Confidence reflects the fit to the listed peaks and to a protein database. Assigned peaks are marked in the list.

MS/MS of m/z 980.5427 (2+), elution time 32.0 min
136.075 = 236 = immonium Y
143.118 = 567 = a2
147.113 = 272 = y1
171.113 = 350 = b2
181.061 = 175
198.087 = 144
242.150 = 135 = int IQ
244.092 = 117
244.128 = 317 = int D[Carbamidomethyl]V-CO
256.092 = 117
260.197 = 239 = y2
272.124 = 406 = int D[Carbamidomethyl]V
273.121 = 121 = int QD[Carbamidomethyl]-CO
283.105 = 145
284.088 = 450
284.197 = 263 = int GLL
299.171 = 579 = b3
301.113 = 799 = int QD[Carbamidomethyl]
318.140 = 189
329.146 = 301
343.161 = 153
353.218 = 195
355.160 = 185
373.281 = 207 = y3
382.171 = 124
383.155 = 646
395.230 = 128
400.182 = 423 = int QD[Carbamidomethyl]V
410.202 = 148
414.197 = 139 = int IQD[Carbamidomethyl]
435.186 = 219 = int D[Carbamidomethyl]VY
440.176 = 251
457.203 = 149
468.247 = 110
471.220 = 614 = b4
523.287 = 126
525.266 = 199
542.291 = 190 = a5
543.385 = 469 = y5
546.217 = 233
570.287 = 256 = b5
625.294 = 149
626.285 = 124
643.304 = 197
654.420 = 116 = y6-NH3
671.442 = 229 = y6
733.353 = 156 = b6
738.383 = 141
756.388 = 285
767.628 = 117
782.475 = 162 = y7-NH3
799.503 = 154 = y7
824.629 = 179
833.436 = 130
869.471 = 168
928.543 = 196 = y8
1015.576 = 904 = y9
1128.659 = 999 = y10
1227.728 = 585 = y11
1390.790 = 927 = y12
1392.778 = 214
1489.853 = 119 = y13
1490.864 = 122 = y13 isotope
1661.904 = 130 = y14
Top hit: GIQD[Carbamidomethyl]VYVLSEQQGLLLK - high
PTMs: carbamidomethylation on D4
Chemical formula: C88H146N22O28
Calculated mass: 1959.0677 Da
Error: +1.6 ppm
Intensity explained: 66%
From protein: Major vault protein (Mvp, Q9EQK5)
Location: 319-335
Species: Mus musculus

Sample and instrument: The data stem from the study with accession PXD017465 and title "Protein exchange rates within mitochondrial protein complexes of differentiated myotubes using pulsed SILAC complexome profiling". The material is from Mus musculus. Experimental condition: strain: C2C12; material: differentiated myotubes, mitochondrial fraction; treatment: pulsed SILAC heavy arginine and lysine; time: 6 hours labelling. Protein cleavage by trypsin. Mass spectrometer: Q Exactive. Fragmentation method: HCD.